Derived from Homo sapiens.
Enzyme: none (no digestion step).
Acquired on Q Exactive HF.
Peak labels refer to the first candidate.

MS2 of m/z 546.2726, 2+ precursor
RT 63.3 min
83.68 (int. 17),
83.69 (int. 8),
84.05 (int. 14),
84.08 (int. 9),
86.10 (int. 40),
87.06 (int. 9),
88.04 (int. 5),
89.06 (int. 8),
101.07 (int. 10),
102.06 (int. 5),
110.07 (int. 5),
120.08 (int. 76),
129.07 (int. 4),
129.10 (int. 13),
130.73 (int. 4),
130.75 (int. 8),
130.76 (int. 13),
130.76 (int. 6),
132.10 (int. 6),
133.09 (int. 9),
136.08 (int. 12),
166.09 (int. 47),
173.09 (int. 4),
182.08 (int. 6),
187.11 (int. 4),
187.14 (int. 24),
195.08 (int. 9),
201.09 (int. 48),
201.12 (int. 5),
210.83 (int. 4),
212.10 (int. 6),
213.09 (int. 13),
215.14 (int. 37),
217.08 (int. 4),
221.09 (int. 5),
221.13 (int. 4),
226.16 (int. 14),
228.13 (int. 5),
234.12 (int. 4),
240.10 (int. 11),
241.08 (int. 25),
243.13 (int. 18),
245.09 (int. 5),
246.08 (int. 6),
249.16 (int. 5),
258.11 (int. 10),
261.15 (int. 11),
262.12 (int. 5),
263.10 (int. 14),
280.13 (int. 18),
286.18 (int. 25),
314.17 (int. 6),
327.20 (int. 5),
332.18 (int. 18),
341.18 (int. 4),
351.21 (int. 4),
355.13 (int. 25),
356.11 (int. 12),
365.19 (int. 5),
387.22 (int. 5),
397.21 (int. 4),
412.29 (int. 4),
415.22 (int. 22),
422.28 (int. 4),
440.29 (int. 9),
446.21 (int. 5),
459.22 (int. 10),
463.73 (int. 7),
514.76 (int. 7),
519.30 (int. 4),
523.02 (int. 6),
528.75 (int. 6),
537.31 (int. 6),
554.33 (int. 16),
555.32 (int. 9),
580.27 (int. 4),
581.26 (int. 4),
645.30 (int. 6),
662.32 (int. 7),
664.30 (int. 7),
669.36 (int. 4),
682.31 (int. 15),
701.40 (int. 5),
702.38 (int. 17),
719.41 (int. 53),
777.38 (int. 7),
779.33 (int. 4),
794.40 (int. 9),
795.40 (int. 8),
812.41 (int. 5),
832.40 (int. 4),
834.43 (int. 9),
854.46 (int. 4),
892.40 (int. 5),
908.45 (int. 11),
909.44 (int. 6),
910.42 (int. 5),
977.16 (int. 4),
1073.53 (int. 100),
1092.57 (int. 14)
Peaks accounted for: 84.05 E-H2O immonium; 84.08 K-NH3 immonium; 86.10 L/I immonium; 87.06 N immonium; 88.04 D immonium; 101.07 a1; 102.06 E immonium; 120.08 F immonium; 166.09 y1; 240.10 b2-H2O; 241.08 b2-NH3; 258.11 b2; 262.12 y2-H2O; 263.10 y2-NH3; 280.13 y2; 327.20 internal PKT; 341.18 internal DPK; 351.21 y6-H2O 2+; 355.13 b3-H2O; 356.11 b3-NH3; 440.29 internal PKTL; 463.73 b8 2+; 554.33 internal PKTLN; 580.27 b5-H2O; 581.26 b5-NH3; 682.31 b6-NH3; 701.40 y6-H2O; 702.38 y6-NH3; 719.41 y6; 794.40 b7-H2O; 795.40 b7-NH3; 812.41 b7; 834.43 y7; 908.45 b8-H2O; 909.44 b8-NH3
Proposed peptides:
1) QEDPKTLNF (confidence 0.99)
Modifications: none; Molecular formula: C48H74N12O17; Matched intensity: 44%; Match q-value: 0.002; Precursor neutral mass: 1090.531 Da; Residues whose order the peaks leave open: Q1-E2, P4-L7